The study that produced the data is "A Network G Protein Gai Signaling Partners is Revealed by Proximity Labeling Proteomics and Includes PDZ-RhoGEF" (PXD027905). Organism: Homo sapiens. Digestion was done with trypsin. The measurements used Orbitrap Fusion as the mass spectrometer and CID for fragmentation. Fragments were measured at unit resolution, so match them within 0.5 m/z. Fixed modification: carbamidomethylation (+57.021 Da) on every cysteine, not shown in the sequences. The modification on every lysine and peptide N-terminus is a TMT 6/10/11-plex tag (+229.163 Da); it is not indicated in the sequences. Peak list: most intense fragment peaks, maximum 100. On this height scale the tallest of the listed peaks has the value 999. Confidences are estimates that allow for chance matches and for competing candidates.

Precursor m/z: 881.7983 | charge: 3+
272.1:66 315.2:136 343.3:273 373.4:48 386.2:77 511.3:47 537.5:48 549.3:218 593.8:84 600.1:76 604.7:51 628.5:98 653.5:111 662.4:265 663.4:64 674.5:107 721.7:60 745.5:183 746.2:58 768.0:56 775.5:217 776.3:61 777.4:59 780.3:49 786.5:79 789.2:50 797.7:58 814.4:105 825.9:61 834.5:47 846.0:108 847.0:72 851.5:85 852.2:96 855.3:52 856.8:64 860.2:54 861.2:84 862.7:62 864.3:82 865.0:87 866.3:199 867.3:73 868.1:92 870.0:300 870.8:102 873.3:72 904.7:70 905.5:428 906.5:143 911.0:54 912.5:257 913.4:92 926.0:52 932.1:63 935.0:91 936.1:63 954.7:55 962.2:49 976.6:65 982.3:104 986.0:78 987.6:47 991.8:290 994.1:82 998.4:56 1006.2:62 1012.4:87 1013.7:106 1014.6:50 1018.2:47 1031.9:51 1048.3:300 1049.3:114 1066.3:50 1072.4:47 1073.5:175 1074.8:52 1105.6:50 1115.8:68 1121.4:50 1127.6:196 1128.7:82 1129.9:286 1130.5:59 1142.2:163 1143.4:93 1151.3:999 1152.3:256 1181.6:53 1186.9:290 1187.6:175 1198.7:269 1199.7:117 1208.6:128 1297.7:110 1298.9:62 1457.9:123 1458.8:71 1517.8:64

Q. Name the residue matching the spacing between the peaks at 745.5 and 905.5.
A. A gap of 160.0 fits cysteine (C) with carbamidomethylation, residue mass 160.0.

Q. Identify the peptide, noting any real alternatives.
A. IPYAACPAICVANTHLLYNPR - almost certain, 99%

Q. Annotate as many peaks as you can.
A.
y2 272.1
a1 315.2
b1 343.3
y3 386.2
y4 549.3
y5 662.4
y5 iso1 663.4
b4 674.5
b5 745.5
y6 775.5
y6 iso1 776.3
y15^2 870.0
b6 905.5
b6 iso1 906.5
y7 912.5
y7 iso1 913.4
b15-18^2 926.0
b15^2 935.0
b16^2 991.8
y8 1013.7
y8 iso1 1014.6
b17^2 1048.3
b8 1073.5
y9 1127.6
y9 iso1 1128.7
b18^2 1129.9
y20-18^2 1142.2
y20^2 1151.3
y10-17 1181.6
b19^2 1186.9
y10 1198.7
y10 iso1 1199.7
y11 1297.7
y11 iso1 1298.9
y12 1457.9
y12 iso1 1458.8

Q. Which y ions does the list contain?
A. y2, y3, y4, y5, y6, y7, y8, y9, y10, y11, y12, y15 and y20.

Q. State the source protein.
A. Protein angel homolog 2 (ANGEL2, Q5VTE6), residues 296 to 316.

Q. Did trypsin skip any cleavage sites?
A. There are none.

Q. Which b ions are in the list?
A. b1, b4, b5, b6, b8, b15, b16, b17, b18 and b19.